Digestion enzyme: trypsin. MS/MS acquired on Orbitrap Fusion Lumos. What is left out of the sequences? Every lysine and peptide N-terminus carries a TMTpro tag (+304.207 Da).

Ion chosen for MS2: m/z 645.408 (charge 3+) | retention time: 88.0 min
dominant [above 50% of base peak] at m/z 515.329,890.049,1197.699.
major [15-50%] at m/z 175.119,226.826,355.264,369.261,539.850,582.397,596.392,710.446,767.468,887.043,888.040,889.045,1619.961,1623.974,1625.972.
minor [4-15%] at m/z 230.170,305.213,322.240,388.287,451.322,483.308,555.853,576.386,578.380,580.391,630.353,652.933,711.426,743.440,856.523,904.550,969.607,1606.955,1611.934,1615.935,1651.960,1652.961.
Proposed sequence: KPMILLDNILR
Confidence: 0.99
Could also be: none close
PTMs: only the fixed ones
Monoisotopic mass: 1933.2044 Da
Share of listed intensity explained: 44%
Bond coverage: 8 of 10
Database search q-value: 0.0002
Observed mass: 1933.202 Da
Annotation: 175.12 y1, 515.33 y4, 630.35 y5, 743.44 y6, 856.52 y7, 969.61 y8, 1197.70 y10, 369.26 b1++, 483.31 b3++, 539.85 b4++, 596.39 b5++, 652.93 b6++, 710.45 b7++, 767.47 b8++, 305.21 whole tag